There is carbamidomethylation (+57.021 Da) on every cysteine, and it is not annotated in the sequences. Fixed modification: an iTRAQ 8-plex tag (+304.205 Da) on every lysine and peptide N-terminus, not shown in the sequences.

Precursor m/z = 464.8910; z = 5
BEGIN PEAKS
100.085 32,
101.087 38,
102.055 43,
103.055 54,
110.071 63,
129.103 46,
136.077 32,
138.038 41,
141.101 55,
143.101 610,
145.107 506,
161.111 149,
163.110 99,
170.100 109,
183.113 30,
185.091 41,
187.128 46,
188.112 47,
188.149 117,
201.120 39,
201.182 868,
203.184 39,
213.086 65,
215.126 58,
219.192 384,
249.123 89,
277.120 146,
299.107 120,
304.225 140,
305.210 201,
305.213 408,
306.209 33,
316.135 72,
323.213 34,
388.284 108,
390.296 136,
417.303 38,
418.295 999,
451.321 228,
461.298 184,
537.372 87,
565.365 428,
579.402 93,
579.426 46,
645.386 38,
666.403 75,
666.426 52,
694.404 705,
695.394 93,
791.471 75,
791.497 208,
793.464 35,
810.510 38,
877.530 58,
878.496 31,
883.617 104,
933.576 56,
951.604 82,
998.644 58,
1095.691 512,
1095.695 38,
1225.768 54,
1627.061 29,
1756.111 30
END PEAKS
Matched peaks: 102.06 immonium E; 305.21 intact tag; 390.30 a1; 418.30 b1; 451.32 y1; 461.30 precursor-H2O^5+; 537.37 a2; 565.37 b2; 645.39 int KPD; 666.40 a3; 694.40 b3; 793.46 b4; 883.62 y2; 998.64 y3; 1095.70 y4; 1225.77 b5; 1627.06 y6; 1756.11 y7
Top candidate: LFEVKPDKK (prob. 0.99)
Modified residues: only the fixed ones; Elemental formula: C80[13C]28H182N24[15N]4O26; Calculated monoisotopic mass: 2319.4601 Da; Bond coverage: 8 of 8; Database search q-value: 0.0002; Order not fixed by the main ion series: none

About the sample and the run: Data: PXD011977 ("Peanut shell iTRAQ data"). Organism(s): Arachis hypogaea. Conditions of this sample: run type: fraction series; material: shell; extract: high-pH reversed-phase peptide fraction; itraq channels: mixed treatment conditions. Proteolytic enzyme: trypsin. Data acquired on TripleTOF 5600.